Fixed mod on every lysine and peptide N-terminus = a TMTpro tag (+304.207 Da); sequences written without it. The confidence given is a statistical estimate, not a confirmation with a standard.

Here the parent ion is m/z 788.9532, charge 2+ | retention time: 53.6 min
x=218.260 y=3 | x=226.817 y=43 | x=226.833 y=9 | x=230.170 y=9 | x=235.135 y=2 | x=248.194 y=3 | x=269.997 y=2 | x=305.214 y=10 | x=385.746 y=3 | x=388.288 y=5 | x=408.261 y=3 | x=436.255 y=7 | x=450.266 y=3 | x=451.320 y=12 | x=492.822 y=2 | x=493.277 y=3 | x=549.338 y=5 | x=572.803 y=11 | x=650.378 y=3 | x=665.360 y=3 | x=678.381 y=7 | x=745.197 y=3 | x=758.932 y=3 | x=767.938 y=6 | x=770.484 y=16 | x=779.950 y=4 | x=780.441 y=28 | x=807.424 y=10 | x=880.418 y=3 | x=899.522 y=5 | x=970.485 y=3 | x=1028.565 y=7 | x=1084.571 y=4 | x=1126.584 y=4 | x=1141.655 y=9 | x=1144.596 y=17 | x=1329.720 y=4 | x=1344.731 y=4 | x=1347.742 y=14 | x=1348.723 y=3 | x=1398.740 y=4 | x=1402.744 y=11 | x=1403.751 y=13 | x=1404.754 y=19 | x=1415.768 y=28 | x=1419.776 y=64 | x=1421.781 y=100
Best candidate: MLEEYRK
Confidence: 99%
Next best: nothing close
PTMs: only the fixed ones
Molecular formula: C58[13C]14H119N13[15N]4O19S
Theoretical neutral mass: 1575.8940 Da
Precursor error: -1.4 ppm
Intensity explained: 25%
Cleavages seen: 6 of 6
Neutral mass: 1575.892 Da
Order not fixed by the main ion series: none
Fragment ions:
* 305.214 = tag ion
* 408.261 = a1+
* 436.255 = b1+
* 450.266 = y4++
* 451.320 = y1+
* 549.338 = b2+
* 678.381 = b3+
* 770.484 = y3+
* 779.950 = parent-H2O++
* 780.441 = parent-NH3++
* 807.424 = b4+
* 899.522 = y4+
* 970.485 = b5+
* 1028.565 = y5+
* 1126.584 = b6+
* 1141.655 = y6+

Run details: Cleaved with trypsin. The instrument in this experiment was Orbitrap Fusion Lumos.